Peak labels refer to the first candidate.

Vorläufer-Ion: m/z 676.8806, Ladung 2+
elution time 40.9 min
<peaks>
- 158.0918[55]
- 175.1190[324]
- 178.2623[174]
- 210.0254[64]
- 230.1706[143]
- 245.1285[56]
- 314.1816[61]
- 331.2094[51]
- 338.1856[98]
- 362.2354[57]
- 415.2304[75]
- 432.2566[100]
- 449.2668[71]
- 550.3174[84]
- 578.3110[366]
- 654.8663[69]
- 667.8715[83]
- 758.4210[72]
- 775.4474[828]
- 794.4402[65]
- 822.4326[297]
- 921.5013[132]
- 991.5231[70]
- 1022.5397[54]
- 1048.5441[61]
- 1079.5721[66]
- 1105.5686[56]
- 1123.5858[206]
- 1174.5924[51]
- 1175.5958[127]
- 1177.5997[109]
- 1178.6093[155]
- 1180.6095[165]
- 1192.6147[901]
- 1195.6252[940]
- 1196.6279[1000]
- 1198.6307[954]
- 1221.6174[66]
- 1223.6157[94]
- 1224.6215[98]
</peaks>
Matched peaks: 175.1190 is y1 +R | 331.2094 is y3 +GV | 432.2566 is y4 +T | 775.4474 is y7 +PFV | 991.5231 is y9 +SE | 362.2354 is b1 +[TMTpro]-G | 449.2668 is b2 +S | 578.3110 is b3 +E | 822.4326 is b5 +PF | 921.5013 is b6 +V | 1022.5397 is b7 +T | 1079.5721 is b8 +G | 158.0918 is y1-NH3 | 314.1816 is y3-NH3 | 415.2304 is y4-NH3 | 758.4210 is y7-NH3 | 550.3174 is a3 | 794.4402 is a5 | 667.8715 is precursor-H2O 2+
Best candidate: [TMTpro]-GSEPFVTGVR
How sure: high
Not ruled out: n/a
Mods: a TMTpro tag on the N-terminus | Precursor mass error: +3.4 ppm | Intensity explained: 34% | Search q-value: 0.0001 | Taxon: Mus musculus | Precursor neutral mass: 1351.747 Da

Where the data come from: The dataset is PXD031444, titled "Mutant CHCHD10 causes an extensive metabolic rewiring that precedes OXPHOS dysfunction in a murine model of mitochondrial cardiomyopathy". The sample under study is from Mus musculus. The sample: material: heart. The peptides result from digestion with trypsin. Spectra were acquired by HCD fragmentation; the instrument was Orbitrap Fusion Lumos.